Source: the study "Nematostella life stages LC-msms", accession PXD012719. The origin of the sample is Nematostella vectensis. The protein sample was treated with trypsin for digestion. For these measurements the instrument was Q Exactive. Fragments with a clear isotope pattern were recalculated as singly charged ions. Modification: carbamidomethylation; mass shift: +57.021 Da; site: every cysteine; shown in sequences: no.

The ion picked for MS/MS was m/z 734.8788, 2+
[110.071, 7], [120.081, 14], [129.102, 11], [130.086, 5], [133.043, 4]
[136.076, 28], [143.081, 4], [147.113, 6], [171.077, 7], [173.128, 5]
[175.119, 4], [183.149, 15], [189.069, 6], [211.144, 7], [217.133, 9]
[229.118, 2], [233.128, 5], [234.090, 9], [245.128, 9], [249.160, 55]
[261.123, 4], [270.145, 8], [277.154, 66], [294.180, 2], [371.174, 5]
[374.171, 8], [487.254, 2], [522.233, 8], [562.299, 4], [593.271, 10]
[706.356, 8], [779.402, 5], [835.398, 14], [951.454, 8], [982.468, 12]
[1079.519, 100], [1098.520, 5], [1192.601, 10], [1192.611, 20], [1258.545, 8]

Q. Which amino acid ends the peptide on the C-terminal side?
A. The residue is lysine (K).

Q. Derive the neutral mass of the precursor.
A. With 1.00728 as the proton mass, (m/z − 1.00728) × 2 = 1467.743 Da.

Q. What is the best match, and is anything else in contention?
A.
1. YLLPFELACQSK (confident)

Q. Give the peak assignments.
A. y9+ (1079.52); b2+ (277.15); a2+ (249.16); Y immonium (136.08); int. LP-CO (183.15); y7+ (835.40); F immonium (120.08); y8+ (982.47); y1-H2O+ (129.10); y5+ (593.27); y10+ (1192.60); int. PF (245.13); int. PF-CO (217.13); y4+ (522.23); y6+ (706.36); int. PFE (374.17); int. LP (211.14); y1+ (147.11); y1-NH3+ (130.09); C(cam) immonium (133.04); int. LPFE (487.25)

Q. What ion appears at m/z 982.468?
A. m/z 982.468 is due to y8+, that is, the last 8 residues (FELACQSK), charge 1+.

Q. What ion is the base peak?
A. The peak at m/z 1079.519 belongs to y9+, i.e. the last 9 residues (PFELACQSK), charge 1+.